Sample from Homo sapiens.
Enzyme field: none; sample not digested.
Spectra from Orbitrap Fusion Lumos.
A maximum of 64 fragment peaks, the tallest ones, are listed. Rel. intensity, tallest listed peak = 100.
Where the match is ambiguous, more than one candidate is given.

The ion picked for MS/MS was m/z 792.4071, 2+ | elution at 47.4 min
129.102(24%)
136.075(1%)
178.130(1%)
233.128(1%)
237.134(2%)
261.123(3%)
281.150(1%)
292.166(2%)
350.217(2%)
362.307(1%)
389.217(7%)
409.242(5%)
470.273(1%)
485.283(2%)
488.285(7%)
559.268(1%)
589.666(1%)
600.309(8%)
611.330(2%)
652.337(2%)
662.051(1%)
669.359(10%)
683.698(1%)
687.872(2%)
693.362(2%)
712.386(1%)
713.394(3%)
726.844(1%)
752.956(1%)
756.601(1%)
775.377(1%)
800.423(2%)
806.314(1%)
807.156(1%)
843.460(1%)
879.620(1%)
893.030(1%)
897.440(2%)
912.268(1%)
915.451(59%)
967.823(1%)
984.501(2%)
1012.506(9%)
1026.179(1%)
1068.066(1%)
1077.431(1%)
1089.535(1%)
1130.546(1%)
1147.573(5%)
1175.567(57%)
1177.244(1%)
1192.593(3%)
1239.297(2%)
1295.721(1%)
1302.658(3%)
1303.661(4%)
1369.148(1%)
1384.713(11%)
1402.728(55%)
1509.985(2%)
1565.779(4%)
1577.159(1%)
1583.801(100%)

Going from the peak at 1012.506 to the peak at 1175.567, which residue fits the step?
Gap of 163.061 observed, consistent with residue mass 163.063 for tyrosine (Y).

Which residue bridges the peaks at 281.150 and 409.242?
The difference is 128.092, which corresponds to lysine (K), residue mass 128.095.

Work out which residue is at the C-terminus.
Y, tyrosine.

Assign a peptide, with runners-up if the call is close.
RSQLDISDPYKVY
Est. probability: 99%
Other contenders: none

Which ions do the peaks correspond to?
immonium Y	136.08
internal PY-CO	233.13
internal PY	261.12
y2	281.15
internal YK	292.17
internal PYK	389.22
y3	409.24
b4	485.28
internal PYKV	488.29
b5	600.31
b11 2+	652.34
y5	669.36
b12-NH3 2+	693.36
b6	713.39
b7	800.42
b8-H2O	897.44
b8	915.45
y8	984.50
b9	1012.51
a10	1147.57
b10	1175.57
b11	1303.66
b12-H2O	1384.71
b12	1402.73
precursor	1583.80

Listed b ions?
b4, b5, b6, b7, b8, b9, b10, b11 and b12.

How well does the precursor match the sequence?
From the calculated m/z, 792.4068, an error of +0.3 ppm follows.

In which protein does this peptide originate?
Interferon regulatory factor 4 (IRF4, Q15306), residues 113 to 125.

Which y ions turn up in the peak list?
y2, y3, y5 and y8.